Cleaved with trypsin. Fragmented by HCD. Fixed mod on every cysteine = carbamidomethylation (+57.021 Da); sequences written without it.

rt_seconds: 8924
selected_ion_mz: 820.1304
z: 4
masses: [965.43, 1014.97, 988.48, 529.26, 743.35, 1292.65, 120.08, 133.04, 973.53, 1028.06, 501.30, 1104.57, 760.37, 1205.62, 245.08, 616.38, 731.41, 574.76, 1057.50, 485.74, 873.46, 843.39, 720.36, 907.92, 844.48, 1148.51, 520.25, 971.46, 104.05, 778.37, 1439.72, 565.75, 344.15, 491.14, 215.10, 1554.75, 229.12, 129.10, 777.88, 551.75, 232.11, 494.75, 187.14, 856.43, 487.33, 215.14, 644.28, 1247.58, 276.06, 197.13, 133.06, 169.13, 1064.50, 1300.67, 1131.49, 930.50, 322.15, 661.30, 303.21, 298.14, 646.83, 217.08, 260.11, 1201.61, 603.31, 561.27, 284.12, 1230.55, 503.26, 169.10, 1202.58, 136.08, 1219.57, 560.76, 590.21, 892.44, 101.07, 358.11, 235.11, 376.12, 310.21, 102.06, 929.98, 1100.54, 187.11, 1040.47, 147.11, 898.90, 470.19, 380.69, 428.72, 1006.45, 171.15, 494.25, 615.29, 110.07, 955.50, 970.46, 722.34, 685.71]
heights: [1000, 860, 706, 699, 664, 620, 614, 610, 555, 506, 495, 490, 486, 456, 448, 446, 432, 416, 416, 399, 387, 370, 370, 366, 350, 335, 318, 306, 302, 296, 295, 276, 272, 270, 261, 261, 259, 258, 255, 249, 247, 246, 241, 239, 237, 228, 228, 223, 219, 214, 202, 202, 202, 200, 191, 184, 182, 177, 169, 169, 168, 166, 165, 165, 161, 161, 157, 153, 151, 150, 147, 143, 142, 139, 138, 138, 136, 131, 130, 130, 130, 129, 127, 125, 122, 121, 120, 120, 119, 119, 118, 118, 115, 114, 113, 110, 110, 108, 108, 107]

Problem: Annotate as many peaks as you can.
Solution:
mz,ion
147.11,y1
303.21,y2
487.33,y4
616.38,y5
731.41,y6
844.48,y7
973.53,y8
1104.57,y9
661.30,b5
760.37,b6
380.69,b6²⁺
873.46,b7
988.48,b8
494.75,b8²⁺
1148.51,b9
574.76,b9²⁺
1247.58,b10
129.10,y1-H2O
529.26,b4-NH3
644.28,b5-NH3
322.15,b5-H2O²⁺
743.35,b6-NH3
856.43,b7-NH3
428.72,b7-NH3²⁺
970.46,b8-H2O
971.46,b8-NH3
485.74,b8-H2O²⁺
1131.49,b9-NH3
565.75,b9-H2O²⁺
1230.55,b10-NH3
615.29,b10-H2O²⁺
722.34,b12-H2O²⁺
101.07,a1
187.11,internal DV-CO
215.10,internal DV
217.08,internal DE-CO
229.12,internal LD
232.11,internal CV-CO
235.11,internal FS
245.08,internal DE
260.11,internal CV
276.06,internal DC
344.15,internal VDE
102.06,imm. E
104.05,imm. M
120.08,imm. F
133.04,imm. C(cam)

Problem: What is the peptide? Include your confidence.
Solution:
1) QFNRDVLDCVVDEM[Oxidation]DFSSMELDEALRK 0.85

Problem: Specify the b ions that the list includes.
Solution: b5, b6, b7, b8, b9 and b10.